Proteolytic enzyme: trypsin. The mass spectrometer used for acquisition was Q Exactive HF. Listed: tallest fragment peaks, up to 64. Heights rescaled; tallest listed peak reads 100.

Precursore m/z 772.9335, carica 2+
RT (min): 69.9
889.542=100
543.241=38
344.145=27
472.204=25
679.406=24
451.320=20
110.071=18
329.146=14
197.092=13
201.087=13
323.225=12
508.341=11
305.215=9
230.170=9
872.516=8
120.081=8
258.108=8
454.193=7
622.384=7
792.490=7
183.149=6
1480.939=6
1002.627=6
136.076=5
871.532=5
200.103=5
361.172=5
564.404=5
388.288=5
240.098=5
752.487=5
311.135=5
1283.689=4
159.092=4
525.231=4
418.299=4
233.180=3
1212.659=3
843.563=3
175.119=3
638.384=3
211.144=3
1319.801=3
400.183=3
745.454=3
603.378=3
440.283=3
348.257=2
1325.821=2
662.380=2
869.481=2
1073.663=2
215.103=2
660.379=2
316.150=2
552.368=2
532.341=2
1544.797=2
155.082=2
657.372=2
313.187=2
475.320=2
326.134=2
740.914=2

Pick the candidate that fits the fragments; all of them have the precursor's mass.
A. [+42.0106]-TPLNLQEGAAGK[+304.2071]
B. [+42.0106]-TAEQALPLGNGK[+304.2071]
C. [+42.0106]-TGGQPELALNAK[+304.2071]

B; [+42.0106]-TAEQALPLGNGK[+304.2071]. Matched b and y ion counts: 2 for A, 12 for B and 3 for C.

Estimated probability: 0.99
Annotation: int LP-CO = 183.149, b2-H2O = 197.092, int QA = 200.103, int AE = 201.087, int LP = 211.144, b2 = 215.103, int EQ-H2O = 240.098, int EQ = 258.108, intact tag = 305.215, int AEQ-H2O = 311.135, int QAL = 313.187, a3 = 316.150, b3-H2O = 326.134, int AEQ = 329.146, b3 = 344.145, int AEQA = 400.183, y1 = 451.320, b4-H2O = 454.193, b4 = 472.204, y2 = 508.341, b5-H2O = 525.231, b5 = 543.241, y3 = 622.384, y10-NH3++ = 657.372, y4-NH3 = 662.380, y4 = 679.406, y5 = 792.490, y6-NH3 = 872.516, y6 = 889.542, y7 = 1002.627, y8 = 1073.663